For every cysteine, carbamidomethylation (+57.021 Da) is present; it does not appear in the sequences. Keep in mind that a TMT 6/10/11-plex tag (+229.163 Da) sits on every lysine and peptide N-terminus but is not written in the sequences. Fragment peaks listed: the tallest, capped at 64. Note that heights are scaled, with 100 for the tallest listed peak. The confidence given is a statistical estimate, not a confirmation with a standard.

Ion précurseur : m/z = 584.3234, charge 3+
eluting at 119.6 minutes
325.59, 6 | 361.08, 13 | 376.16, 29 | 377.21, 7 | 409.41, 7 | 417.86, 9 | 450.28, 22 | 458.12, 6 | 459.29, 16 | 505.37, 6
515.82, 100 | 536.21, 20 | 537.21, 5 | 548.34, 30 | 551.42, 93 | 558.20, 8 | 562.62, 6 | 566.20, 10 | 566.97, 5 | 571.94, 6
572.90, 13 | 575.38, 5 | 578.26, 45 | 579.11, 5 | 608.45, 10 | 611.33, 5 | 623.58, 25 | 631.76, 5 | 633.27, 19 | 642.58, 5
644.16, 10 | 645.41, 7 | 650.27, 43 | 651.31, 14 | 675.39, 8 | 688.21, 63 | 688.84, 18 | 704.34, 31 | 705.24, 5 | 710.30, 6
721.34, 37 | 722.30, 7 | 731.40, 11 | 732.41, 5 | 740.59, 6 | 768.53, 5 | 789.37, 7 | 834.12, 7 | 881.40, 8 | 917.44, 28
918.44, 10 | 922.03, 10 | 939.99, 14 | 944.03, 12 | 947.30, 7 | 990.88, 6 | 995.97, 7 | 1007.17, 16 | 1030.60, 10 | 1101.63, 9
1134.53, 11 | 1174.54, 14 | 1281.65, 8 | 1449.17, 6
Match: EATLSWLANCK [0.99]
Modified residues: only the fixed ones | Elemental formula: C72[13C]8H129N17[15N]2O22S | Precursor mass error: -0.3 ppm | Share of listed intensity explained: 66% | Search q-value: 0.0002 | Protein match: Protein furry homolog (FRY, Q5TBA9) | Precursor neutral mass: 1749.948 Da
Annotation:
| m/z | ion |
|---|---|
| 325.59 | y3^2 |
| 361.08 | y4^2 |
| 376.16 | y1 |
| 377.21 | y1 iso1 |
| 417.86 | y5^2 |
| 450.28 | b6-H2O^2 |
| 459.29 | b6^2 |
| 515.82 | b7^2 |
| 536.21 | y2 |
| 537.21 | y2 iso1 |
| 551.42 | b8^2 |
| 578.26 | precursor-H2O^3 |
| 608.45 | b9^2 |
| 633.27 | y3-NH3 |
| 650.27 | y3 |
| 651.31 | y3 iso1 |
| 688.21 | b10^2 |
| 704.34 | y4-NH3 |
| 705.24 | y4-NH3 iso1 |
| 721.34 | y4 |
| 722.30 | y4 iso1 |
| 731.40 | b5 |
| 732.41 | b5 iso1 |
| 917.44 | b6 |
| 918.44 | b6 iso1 |
| 1030.60 | b7 |
| 1101.63 | b8 |

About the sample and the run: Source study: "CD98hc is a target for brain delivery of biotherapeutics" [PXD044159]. Sample: Homo sapiens. The sample was digested using trypsin. Spectra from Orbitrap Fusion, fragmentation method CID. Fragment masses are of low resolution, good to about 0.5 m/z.